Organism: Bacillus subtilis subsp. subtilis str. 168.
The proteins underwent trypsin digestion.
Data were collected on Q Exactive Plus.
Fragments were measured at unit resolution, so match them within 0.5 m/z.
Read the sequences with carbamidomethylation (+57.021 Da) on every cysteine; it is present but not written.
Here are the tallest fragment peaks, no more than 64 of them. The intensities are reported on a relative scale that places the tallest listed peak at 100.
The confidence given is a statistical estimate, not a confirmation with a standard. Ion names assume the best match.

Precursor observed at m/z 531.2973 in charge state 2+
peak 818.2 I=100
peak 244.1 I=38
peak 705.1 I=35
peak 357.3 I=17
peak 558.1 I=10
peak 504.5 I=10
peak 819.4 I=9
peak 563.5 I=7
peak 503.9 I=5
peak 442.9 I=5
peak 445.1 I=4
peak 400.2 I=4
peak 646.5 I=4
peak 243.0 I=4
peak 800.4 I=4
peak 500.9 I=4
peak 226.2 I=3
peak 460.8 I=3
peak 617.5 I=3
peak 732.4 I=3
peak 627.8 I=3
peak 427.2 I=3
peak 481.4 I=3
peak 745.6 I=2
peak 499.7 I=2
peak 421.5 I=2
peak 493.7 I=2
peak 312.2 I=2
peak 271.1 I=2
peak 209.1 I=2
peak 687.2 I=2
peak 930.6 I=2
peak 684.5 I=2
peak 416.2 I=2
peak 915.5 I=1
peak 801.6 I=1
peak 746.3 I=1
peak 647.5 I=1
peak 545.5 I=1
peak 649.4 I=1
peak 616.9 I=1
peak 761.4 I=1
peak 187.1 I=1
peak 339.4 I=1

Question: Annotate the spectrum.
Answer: b7+ = 818.2 | y2+ = 244.1 | b6+ = 705.1 | y3+ = 357.3 | b5+ = 558.1 | y4+ = 504.5 | b4+ = 445.1 | b2+ = 243.0 | b7-H2O+ = 800.4 | y8++ = 460.8 | y5+ = 617.5 | y6+ = 732.4 | b4-H2O+ = 427.2

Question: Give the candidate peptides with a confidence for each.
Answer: [+27.9949]-ITSDIFIPK, probability 90%

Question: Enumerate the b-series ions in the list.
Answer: b2, b4, b5, b6 and b7.

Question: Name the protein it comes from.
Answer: Ribonuclease R (rnr, O32231), residues 160 to 168.

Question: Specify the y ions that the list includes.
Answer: y2, y3, y4, y5, y6 and y8.